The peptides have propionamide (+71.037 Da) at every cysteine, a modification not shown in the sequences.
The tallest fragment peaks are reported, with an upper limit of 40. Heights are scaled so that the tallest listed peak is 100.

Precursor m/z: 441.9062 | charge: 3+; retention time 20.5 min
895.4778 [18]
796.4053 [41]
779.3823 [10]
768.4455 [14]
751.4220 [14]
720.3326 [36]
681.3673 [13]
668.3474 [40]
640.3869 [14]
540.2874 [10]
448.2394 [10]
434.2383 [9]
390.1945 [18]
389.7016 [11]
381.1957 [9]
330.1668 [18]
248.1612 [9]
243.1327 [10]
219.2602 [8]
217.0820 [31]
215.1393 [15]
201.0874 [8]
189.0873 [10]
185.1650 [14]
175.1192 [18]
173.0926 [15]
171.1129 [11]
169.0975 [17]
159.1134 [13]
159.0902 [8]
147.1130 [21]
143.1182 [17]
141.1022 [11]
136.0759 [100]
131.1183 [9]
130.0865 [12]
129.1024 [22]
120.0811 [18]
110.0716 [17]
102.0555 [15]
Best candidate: VSELVQGAHVER, very likely
PTMs: none | Formula: C56H94N18O19 | Monoisotopic mass: 1322.6943 Da | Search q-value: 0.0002 | Neutral mass: 1322.697 Da
Fragment assignments:
102.06 immonium E
110.07 immonium H
159.11 a2+
169.10 b2-H2O+
175.12 y1+
330.17 internal SEL
389.70 y7-H2O++
390.19 y7-NH3++
448.24 y8++
540.29 y4+
668.35 y6+
779.38 y7-NH3+
796.41 y7+
895.48 y8+

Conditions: Proteolytic enzyme: trypsin. Instrument of acquisition: Q Exactive.